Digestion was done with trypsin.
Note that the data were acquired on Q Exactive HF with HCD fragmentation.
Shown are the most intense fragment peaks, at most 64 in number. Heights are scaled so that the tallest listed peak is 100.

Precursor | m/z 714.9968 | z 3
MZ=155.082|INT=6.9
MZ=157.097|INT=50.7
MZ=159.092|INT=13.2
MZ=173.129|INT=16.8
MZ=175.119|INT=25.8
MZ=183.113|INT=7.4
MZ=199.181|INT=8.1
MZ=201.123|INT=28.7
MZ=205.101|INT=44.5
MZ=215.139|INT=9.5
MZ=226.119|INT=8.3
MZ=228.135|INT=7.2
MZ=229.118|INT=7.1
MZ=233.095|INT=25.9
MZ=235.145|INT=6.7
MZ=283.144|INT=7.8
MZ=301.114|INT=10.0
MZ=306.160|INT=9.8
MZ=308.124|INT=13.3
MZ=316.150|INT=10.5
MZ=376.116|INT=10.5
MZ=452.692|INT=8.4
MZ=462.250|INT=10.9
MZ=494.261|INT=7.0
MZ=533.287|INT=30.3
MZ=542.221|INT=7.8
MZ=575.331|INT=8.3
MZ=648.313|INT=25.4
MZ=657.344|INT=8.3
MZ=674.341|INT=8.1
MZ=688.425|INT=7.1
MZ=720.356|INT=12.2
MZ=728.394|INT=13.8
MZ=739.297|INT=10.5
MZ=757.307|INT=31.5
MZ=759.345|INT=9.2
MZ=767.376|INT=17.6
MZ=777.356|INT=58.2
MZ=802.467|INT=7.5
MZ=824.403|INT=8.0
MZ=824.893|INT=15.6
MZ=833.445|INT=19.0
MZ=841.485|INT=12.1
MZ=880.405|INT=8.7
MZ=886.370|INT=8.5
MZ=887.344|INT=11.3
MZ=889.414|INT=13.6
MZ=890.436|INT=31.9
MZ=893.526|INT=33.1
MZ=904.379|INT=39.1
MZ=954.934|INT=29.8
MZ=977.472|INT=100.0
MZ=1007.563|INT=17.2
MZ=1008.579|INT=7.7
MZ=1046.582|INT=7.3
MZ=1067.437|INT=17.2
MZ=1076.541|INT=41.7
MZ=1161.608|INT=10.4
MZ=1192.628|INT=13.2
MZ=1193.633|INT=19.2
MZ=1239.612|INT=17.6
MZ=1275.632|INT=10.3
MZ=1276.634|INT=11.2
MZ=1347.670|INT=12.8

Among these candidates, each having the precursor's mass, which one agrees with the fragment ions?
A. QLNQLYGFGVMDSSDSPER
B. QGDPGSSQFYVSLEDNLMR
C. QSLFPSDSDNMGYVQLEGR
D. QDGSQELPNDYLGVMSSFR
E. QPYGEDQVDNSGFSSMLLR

B: QGDPGSSQFYVSLEDNLMR. How many b and y ions match? 1 for A, 14 for B, 1 for C, 2 for D and 2 for E.

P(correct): 0.99
Labelled peaks:
  155.082 internal PG
  173.129 internal SL-28
  175.119 y1
  183.113 internal SL-18
  201.123 internal SL
  228.135 internal NL
  301.114 b3
  306.160 y2
  316.150 y5-17^2
  533.287 y4
  542.221 b6
  648.313 y5
  739.297 b8-18
  757.307 b8
  759.345 y6-18
  777.356 y6
  886.370 b9-18
  887.344 b9-17
  890.436 y7
  904.379 b9
  977.472 y8
  1067.437 b10
  1076.541 y9
  1239.612 y10